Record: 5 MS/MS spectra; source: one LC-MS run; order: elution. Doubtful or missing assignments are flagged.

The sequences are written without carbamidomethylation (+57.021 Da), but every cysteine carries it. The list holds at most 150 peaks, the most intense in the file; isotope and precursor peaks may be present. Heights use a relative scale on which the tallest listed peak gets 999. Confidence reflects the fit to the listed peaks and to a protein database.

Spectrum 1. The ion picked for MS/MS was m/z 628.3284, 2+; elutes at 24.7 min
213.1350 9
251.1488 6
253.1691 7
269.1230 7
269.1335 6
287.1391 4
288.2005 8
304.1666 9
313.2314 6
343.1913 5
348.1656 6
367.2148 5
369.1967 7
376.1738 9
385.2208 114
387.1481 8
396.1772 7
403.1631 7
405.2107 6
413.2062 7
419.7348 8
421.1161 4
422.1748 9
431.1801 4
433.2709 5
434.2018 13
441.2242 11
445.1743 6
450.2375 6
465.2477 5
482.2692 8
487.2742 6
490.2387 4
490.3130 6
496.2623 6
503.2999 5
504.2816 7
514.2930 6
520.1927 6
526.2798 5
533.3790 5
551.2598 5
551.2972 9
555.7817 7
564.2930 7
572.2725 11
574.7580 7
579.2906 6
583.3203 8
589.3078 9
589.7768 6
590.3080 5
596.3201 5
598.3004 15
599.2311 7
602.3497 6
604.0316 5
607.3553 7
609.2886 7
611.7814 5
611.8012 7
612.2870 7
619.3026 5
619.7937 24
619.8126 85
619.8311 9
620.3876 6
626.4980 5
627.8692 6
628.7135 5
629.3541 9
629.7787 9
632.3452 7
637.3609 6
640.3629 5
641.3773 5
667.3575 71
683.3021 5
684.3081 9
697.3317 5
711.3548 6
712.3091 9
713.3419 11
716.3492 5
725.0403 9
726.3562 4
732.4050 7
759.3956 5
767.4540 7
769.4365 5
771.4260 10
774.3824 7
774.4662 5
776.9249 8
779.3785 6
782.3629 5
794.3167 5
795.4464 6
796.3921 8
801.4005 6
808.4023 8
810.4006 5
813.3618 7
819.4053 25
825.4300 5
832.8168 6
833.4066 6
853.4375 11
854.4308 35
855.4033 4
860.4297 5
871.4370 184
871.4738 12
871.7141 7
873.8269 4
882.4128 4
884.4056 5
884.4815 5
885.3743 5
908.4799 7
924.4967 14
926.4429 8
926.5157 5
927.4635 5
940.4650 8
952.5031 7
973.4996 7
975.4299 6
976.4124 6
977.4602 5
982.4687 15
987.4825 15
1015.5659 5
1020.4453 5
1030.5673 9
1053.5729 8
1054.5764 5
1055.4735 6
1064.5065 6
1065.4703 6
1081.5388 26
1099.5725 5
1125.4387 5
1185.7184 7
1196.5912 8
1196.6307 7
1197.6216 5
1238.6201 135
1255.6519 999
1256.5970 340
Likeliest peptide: RIDPNAWVER [85%]
Modifications: none
Formula: C55H86N18O16
Mass error: -3.7 ppm
Source protein: Beta-galactosidase (lacZ, Q8X685)
Observed mass: 1254.642 Da
Peptide ends: one end was not made by the enzyme
Ions assigned:
304.17,y(2)
589.31,y(4)
774.38,y(6)
871.44,y(7)
1099.57,y(9)
385.22,b(3)
482.27,b(4)
596.32,b(5)
667.36,b(6)
853.44,b(7)
952.50,b(8)
1081.54,b(9)
287.14,y(2)-NH3
572.27,y(4)-NH3
854.43,y(7)-NH3
253.17,b(2)-NH3
367.21,b(3)-H2O
465.25,b(4)-NH3
579.29,b(5)-NH3
1064.51,b(9)-NH3
619.81,precursor-NH3 2+
1255.65,precursor
697.33,internal-PNAWVE
590.31,y(4) isotope

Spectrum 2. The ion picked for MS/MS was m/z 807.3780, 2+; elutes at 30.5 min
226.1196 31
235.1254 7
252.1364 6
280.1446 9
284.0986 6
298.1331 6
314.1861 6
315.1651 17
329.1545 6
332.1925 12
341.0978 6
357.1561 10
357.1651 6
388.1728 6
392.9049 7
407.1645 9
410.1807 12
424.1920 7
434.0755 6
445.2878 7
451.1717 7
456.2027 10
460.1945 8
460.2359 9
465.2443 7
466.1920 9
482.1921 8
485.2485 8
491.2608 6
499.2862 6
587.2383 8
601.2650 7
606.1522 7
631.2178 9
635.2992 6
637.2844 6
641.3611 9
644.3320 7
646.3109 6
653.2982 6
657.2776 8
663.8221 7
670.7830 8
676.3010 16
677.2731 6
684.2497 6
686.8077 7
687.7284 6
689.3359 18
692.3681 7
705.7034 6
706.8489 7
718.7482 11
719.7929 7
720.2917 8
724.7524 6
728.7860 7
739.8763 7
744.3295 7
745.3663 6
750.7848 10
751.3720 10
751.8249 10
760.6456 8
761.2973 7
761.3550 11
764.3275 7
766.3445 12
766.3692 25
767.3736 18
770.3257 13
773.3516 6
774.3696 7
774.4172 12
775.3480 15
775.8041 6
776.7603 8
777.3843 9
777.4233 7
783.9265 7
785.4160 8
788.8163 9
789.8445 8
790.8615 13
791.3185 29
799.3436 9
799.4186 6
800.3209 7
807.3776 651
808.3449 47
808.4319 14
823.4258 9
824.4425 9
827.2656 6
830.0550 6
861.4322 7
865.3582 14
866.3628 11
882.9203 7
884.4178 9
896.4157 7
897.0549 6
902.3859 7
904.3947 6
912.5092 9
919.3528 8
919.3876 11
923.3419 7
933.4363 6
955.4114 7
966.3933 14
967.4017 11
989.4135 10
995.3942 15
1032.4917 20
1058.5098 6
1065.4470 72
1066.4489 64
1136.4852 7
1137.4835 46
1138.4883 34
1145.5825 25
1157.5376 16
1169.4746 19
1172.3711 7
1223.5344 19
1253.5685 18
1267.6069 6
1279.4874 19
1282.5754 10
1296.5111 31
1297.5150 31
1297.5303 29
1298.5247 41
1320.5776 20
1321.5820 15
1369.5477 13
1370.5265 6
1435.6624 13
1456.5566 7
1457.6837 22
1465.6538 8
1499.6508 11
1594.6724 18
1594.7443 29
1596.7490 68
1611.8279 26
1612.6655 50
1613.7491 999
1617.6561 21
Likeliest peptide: GRDEFADGASYLQGK [75%]
Observed mass: 1612.741 Da
Ions assigned:
332.19,y(3)
823.43,y(8)
329.15,b(3)
676.30,b(6)
791.32,b(7)
919.39,b(9)
460.19,b(9) 2+
1169.47,b(11)
1282.58,b(12)
315.17,y(3)-NH3
1267.61,y(12)-H2O
989.41,b(10)-NH3
807.38,precursor 2+
1613.75,precursor

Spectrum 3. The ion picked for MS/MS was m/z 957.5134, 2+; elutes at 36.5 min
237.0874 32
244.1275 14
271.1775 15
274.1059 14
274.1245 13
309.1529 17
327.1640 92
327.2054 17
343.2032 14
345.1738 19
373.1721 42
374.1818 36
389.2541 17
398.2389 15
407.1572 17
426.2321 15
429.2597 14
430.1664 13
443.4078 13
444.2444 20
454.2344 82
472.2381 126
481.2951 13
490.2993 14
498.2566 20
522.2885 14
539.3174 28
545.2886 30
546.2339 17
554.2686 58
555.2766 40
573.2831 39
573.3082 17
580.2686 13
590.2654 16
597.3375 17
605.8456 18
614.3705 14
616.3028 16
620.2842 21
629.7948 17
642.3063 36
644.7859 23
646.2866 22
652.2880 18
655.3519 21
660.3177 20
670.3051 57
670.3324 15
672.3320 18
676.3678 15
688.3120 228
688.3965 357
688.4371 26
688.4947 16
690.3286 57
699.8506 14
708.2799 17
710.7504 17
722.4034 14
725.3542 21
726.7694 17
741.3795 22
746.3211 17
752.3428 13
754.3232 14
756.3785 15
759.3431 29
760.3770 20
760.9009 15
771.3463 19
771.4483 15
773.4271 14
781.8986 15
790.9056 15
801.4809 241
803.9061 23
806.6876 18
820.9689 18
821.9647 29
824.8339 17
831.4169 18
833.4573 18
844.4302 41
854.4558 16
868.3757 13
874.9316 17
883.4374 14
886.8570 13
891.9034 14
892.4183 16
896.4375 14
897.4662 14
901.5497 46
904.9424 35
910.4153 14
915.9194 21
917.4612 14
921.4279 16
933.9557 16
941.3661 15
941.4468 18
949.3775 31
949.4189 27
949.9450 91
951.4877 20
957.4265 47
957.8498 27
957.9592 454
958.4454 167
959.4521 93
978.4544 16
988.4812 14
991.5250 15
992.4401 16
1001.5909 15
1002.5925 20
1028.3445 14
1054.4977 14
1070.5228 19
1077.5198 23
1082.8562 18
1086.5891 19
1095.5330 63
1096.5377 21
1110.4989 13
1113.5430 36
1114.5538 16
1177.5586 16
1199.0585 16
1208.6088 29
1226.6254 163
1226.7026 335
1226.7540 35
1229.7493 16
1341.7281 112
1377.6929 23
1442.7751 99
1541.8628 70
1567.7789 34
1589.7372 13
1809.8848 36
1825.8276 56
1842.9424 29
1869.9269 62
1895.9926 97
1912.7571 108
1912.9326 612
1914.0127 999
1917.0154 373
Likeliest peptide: ESGVVTDPQTVLPTTTLR [90%]
Modifications: none
Formula: C82H140N22O30
Mass error: +0.9 ppm
Source protein: Inosine-5'-monophosphate dehydrogenase (guaB, P0ADG8)
Observed mass: 1913.012 Da
Peptide ends: one end was not made by the enzyme
Ions assigned:
389.25,y(3)
490.30,y(4)
688.40,y(6)
801.48,y(7)
1001.59,y(9)
1226.70,y(11)
1341.73,y(12)
1442.78,y(13)
1541.86,y(14)
820.97,y(15) 2+
274.11,b(3)
373.17,b(4)
472.24,b(5)
573.28,b(6)
688.31,b(7)
1113.54,b(11)
1226.63,b(12)
271.18,y(2)-NH3
454.23,b(5)-H2O
670.31,b(7)-H2O
1095.53,b(11)-H2O
1208.61,b(12)-H2O
345.17,a(4)
444.24,a(5)
545.29,a(6)
660.32,a(7)
1914.01,precursor
244.13,internal-SGV
309.15,internal-PQT-H2O
327.16,internal-PQT
426.23,internal-PQTV
539.32,internal-PQTVL
1096.54,b(11)-H2O isotope
1114.55,b(11) isotope

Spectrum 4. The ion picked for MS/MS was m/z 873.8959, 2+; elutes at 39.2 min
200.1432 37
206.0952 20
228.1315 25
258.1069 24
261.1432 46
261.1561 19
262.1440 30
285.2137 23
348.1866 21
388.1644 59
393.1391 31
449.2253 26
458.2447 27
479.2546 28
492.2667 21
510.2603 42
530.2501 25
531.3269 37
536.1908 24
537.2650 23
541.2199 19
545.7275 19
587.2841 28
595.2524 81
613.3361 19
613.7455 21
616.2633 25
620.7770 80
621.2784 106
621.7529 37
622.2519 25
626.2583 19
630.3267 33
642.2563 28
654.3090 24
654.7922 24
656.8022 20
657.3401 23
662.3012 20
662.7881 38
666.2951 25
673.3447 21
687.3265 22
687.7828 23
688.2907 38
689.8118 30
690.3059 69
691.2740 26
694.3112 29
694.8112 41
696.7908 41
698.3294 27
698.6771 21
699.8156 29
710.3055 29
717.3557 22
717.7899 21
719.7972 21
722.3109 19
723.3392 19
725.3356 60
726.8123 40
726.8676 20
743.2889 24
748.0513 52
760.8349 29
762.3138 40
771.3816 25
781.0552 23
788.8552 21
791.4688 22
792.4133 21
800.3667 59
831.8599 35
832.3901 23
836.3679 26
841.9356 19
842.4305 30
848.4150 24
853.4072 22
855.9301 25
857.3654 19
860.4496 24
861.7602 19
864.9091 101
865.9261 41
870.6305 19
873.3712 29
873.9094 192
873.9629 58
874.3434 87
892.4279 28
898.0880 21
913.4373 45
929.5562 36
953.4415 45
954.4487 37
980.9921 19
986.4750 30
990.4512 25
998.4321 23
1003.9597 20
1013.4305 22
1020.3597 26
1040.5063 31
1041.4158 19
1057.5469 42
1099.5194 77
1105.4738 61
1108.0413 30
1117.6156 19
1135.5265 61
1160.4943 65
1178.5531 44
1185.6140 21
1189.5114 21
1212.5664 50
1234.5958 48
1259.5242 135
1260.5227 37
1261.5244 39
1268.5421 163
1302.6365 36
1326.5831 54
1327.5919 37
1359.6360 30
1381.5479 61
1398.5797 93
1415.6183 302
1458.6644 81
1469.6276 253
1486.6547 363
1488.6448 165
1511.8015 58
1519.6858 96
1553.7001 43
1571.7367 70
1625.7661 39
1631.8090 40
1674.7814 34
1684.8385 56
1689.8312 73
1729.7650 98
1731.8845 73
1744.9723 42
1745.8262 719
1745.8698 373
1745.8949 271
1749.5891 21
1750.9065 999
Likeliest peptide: NICFNNARDYFAIE [99%]
Modifications: only the fixed ones
Formula: C77H111N21O24S
Mass error: -3.4 ppm
Source protein: Uronate isomerase (uxaC, Q8XAI7)
Observed mass: 1745.777 Da
Peptide ends: one end was not made by the enzyme
Ions assigned:
261.14,y(2)
479.25,y(4)
913.44,y(7)
1212.57,y(10)
1359.64,y(11)
1519.69,y(12)
228.13,b(2)
388.16,b(3)
990.45,b(8)
1105.47,b(9)
1268.54,b(10)
1415.62,b(11)
1486.65,b(12)
800.37,b(13) 2+
626.26,b(10)-NH3 2+
1398.58,b(11)-NH3
1469.63,b(12)-NH3
200.14,a(2)
864.91,precursor-H2O 2+
536.19,internal-CFNN

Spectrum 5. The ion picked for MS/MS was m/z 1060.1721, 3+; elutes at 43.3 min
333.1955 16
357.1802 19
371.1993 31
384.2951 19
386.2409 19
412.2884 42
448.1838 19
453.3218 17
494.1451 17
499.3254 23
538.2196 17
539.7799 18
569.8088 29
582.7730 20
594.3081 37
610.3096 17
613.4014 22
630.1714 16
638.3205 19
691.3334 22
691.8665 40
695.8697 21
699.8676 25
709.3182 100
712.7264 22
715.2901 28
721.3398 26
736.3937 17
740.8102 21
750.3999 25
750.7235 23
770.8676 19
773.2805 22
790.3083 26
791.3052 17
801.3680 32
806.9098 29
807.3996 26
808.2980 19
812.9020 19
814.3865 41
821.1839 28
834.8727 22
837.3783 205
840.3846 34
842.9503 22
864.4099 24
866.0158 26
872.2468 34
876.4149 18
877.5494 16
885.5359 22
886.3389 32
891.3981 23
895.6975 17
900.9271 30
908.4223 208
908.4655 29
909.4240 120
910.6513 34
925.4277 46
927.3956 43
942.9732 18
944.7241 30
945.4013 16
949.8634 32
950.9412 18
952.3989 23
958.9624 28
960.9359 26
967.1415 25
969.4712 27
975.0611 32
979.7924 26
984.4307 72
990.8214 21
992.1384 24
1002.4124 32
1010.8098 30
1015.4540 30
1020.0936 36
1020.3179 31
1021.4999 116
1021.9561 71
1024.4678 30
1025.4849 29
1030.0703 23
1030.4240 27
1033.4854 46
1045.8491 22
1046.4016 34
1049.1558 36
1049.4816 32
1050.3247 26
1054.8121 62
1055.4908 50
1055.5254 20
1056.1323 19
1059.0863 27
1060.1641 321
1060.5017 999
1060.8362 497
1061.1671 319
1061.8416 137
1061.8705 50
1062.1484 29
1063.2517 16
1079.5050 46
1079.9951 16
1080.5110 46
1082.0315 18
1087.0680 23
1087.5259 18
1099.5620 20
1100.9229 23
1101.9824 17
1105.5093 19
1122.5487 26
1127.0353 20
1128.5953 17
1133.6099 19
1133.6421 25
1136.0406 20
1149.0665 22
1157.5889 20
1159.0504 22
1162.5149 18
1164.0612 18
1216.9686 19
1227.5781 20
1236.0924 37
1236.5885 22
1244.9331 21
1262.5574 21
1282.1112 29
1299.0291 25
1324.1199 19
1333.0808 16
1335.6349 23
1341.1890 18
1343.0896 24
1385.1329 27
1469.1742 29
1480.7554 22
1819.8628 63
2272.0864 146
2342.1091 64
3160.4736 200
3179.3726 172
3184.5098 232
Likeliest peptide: GKLLSPSTADEIWNECNELLAQDNFSAR [90%]
Modifications: only the fixed ones
Formula: C136H212N38O48S
Mass error: -2.9 ppm
Source protein: Uronate isomerase (uxaC, Q8XAI7)
Observed mass: 3177.494 Da
Peptide ends: one end was not made by the enzyme
Ions assigned:
594.31,y(5)
709.32,y(6)
837.38,y(7)
908.42,y(8)
1021.50,y(9)
1162.51,y(19) 2+
412.29,b(4)
499.33,b(5)
1099.56,b(11)
699.87,b(13) 2+
1079.51,b(19) 2+
1136.04,b(20) 2+
2342.11,b(21)
891.40,y(8)-NH3
333.20,b(7)-H2O 2+
812.90,b(15)-NH3 2+
1127.04,b(20)-H2O 2+
384.30,a(4)
1060.16,precursor 3+
909.42,y(8) isotope
1060.50,precursor 3+ isotope
1060.84,precursor 3+ 2nd isotope
1061.17,precursor 3+ 3rd isotope

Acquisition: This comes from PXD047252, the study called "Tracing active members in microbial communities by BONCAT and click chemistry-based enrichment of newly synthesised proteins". The study's record names Saccharomyces cerevisiae and Escherichia coli str. K-12 substr. W3110. Conditions of this sample: extract: newly synthesised protein eluate (amino acid-blocked streptavidin beads). The protease here was trypsin. The mass spectrometer used for acquisition was Bruker Daltonics timsTOF series.